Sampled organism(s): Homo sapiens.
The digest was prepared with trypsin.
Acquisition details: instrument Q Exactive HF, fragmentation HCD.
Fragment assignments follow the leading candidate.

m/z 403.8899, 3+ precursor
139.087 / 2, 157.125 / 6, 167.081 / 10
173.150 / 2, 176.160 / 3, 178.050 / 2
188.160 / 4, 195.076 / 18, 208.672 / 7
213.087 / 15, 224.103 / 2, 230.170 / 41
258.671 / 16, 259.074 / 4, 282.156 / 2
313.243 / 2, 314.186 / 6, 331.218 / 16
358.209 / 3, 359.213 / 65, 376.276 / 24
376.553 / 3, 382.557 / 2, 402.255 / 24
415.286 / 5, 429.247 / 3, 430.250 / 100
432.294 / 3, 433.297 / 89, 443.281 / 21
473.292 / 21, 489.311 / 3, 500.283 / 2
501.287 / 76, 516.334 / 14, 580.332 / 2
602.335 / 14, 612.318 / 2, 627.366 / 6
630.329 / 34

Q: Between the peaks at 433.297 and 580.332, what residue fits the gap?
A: For a gap of 147.035, the match is methionine (M) with oxidation, with residue mass 147.035.

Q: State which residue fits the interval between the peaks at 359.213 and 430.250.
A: The difference is 71.037, which corresponds to alanine (A), residue mass 71.037.

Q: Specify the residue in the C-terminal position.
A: Lysine, K.

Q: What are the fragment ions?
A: 376.276 -> y1; 433.297 -> y2; 580.332 -> y3; 359.213 -> b1; 430.250 -> b2; 501.287 -> b3; 630.329 -> b4; 415.286 -> y2-H2O; 516.334 -> y3-CH4SO; 282.156 -> y3-NH3 2+; 612.318 -> b4-H2O; 331.218 -> a1; 402.255 -> a2; 473.292 -> a3; 602.335 -> a4; 382.557 -> precursor-CH4SO 3+; 230.170 -> tag ion

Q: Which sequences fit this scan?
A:
1. [TMT6plex]-EAAEM[Oxidation]GK[TMT6plex], secure, 99%

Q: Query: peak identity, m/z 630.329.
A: m/z 630.329 represents b4, namely the first 4 residues (EAAE), charge 1+.

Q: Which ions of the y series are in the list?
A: y1, y2 and y3.